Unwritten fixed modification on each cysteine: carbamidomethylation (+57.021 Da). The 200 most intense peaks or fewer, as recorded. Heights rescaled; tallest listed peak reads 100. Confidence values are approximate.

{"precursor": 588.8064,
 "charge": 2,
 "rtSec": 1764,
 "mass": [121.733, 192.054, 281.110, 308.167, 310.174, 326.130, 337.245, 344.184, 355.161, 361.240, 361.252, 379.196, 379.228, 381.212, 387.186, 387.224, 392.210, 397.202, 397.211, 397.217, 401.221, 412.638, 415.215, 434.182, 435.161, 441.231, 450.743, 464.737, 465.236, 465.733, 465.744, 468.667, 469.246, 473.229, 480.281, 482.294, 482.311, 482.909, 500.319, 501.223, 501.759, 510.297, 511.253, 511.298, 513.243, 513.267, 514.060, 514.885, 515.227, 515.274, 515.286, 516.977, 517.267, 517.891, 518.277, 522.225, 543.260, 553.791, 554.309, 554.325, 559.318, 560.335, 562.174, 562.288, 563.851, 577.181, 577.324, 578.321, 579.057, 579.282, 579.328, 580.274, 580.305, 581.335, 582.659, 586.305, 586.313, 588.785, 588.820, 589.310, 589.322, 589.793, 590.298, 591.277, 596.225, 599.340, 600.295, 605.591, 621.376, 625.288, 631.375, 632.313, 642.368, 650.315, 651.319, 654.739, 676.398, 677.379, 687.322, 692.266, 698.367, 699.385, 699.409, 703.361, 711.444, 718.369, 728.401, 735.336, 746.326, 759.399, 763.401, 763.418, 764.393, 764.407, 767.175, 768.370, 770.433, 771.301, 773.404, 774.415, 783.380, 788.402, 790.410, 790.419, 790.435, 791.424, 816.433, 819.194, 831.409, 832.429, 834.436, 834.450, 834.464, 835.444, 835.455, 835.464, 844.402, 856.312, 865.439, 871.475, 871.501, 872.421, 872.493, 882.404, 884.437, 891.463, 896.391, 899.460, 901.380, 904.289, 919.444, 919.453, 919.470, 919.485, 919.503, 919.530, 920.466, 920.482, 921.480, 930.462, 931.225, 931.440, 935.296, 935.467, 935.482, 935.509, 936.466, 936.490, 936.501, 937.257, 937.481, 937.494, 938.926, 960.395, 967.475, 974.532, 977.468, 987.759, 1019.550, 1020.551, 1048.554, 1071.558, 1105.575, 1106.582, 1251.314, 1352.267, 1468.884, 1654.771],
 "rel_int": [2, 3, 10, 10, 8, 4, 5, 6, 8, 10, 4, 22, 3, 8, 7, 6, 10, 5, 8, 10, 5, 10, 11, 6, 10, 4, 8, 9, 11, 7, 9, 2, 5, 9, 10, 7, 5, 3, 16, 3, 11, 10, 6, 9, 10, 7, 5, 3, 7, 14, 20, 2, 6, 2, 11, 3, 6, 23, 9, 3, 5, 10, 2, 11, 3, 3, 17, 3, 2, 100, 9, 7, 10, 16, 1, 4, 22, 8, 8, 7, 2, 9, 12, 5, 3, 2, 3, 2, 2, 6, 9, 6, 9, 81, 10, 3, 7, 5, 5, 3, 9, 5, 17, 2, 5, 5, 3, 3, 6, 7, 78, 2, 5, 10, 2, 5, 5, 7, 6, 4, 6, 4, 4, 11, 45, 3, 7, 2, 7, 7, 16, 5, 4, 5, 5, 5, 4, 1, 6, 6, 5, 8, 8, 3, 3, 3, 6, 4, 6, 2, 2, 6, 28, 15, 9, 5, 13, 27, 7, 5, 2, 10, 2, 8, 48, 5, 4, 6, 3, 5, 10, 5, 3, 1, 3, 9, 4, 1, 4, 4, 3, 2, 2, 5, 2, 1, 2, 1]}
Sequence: ASVENVESTIK
Confidence in the match: very likely, 90%
PTMs: none; Calculated mass: 1175.6034 Da; Precursor mass error: -4.4 ppm; Intensity explained: 9%; Backbone bonds with an ion: 6 of 10; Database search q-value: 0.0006; Protein match: Chromosome partition protein Smc (NEF87_001192, A0ABY6HPT7); Position in protein: 982-992; Protein's organism: Candidatus Lokiarchaeum; Precursor neutral mass: 1175.598 Da; Order not fixed by the main ion series: S2-V3, E7-S8, T9-K11
Peak assignments:
- 790.435: y7+
- 919.470: y8+
- 577.324: y5+
- 361.240: y3+
- 580.305: parent-NH3++
- 676.398: y6+
- 387.186: b4+
- 773.404: y7-NH3+
- 559.318: y5-H2O+
- 501.223: b5+
- 600.295: b6+
- 1105.575: y10+

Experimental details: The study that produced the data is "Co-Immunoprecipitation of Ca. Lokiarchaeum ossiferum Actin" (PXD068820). The material is from Candidatus Lokiarchaeum ossiferum. Sample conditions: material: formaldehyde-crosslinked cell lysate; treatment: anti-Lokiactin antibody pull-down; extract: immunoprecipitation, on-bead digest. Protease for the digest: trypsin. Instrument: timsTOF HT.